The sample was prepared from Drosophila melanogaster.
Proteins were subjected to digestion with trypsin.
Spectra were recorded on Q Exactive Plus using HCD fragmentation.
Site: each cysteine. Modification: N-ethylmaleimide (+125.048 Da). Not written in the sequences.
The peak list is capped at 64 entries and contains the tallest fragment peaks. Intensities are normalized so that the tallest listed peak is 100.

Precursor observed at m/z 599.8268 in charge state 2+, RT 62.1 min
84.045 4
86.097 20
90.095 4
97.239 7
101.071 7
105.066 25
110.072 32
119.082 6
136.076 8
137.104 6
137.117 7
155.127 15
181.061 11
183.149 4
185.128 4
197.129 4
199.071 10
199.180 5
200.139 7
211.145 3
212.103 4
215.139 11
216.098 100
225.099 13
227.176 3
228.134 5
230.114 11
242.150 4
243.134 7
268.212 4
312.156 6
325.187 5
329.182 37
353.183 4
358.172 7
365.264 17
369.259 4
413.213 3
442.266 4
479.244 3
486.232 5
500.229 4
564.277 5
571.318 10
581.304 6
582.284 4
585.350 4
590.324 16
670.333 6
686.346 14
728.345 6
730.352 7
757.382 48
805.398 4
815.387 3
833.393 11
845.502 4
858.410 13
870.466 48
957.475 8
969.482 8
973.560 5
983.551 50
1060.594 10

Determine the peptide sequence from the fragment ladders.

The precursor has m/z 599.8268 and charge 2+, which gives a neutral mass of 1197.639 Da.

Stepping through the y ions from the C-terminus, beginning from water plus a proton (19.018):
y1 155.127: +136.109 = K(+8.01)
y2 268.212: +113.085 = L/I
y3 369.259: +101.047 = T
y5 571.318: +202.059 = a gap that fits A + M, or D + S (order open)
y6 686.346: +115.028 = D
y7 757.382: +71.036 = A
y8 870.466: +113.084 = L/I
y9 983.551: +113.085 = L/I
Taking the last y ion from MH+ leaves 215.10 = a gap that fits N + T, or Q + S (order open)

From a start of one proton (1.007), the b ions read from the N-terminal end:
b2 216.098: +215.091 = a gap that fits N + T, or Q + S (order open)
b3 329.182: +113.084 = L/I
b4 442.266: +113.084 = L/I

So far the sequence reads {215.091}LLAD{202.059}TLK[Label:13C(6)15N(2)], with masses in place of the unread parts. I and L are not distinguished.

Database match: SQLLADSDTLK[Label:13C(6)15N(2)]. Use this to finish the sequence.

215.091 Da is SQ, whose residues add up to 215.091.
202.059 Da is SD, whose residues add up to 202.059.
Calculated mass 1197.633 Da; observed 1197.639 Da.

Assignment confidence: almost certain
Labelled peaks:
| m/z | ion |
|---|---|
| 84.045 | imm. Q-NH3 |
| 86.097 | imm. L/I |
| 101.071 | imm. Q |
| 137.117 | y1-H2O |
| 155.127 | y1 |
| 185.128 | internal LA |
| 197.129 | internal TL-H2O |
| 199.071 | b2-NH3 |
| 199.180 | internal LL-CO |
| 215.139 | internal TL |
| 216.098 | b2 |
| 227.176 | internal LL |
| 242.150 | internal QL |
| 268.212 | y2 |
| 312.156 | b3-NH3 |
| 329.182 | b3 |
| 369.259 | y3 |
| 442.266 | b4 |
| 571.318 | y5 |
| 686.346 | y6 |
| 757.382 | y7 |
| 870.466 | y8 |
| 983.551 | y9 |